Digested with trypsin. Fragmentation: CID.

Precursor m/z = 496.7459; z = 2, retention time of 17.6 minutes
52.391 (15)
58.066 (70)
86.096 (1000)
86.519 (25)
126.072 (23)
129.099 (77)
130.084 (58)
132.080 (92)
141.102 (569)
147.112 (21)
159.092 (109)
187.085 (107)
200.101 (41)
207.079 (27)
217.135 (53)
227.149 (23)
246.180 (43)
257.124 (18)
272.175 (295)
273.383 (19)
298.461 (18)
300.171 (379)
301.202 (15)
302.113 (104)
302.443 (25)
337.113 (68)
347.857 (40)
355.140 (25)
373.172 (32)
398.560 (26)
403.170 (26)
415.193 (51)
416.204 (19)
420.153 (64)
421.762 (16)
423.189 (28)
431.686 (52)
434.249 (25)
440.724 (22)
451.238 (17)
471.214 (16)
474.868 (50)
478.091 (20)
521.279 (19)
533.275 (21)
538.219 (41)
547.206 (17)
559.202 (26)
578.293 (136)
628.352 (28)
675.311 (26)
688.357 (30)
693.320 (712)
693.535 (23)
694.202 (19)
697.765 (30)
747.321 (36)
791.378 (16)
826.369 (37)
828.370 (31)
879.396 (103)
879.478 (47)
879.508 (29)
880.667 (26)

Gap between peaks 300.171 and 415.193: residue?
The difference is 115.022, which corresponds to aspartate (D), residue mass 115.027.

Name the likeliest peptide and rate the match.
LWDGSGMVK
Assignment confidence: 99%

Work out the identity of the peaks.
imm L/I 86.096
y7 693.320
b2 300.171
a2 272.175
y6 578.293
imm W 159.092
internal-WD 302.113
y8 879.396
y1-NH3 130.084
y8-NH3²⁺ 431.686
b3 415.193
y2 246.180
b7 747.321
b8-H2O 828.370
y7-H2O 675.311
y4 434.249
y1 147.112
y5 521.279

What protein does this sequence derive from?
L-amino-acid oxidase (IL4I1, A0A5F5PJ15), residues 456 to 464.

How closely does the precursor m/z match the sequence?
The m/z should be 496.7471 in theory, so the error is -2.5 ppm.

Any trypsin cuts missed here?
No missed cleavages.

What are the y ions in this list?
y1, y2, y4, y5, y6, y7 and y8.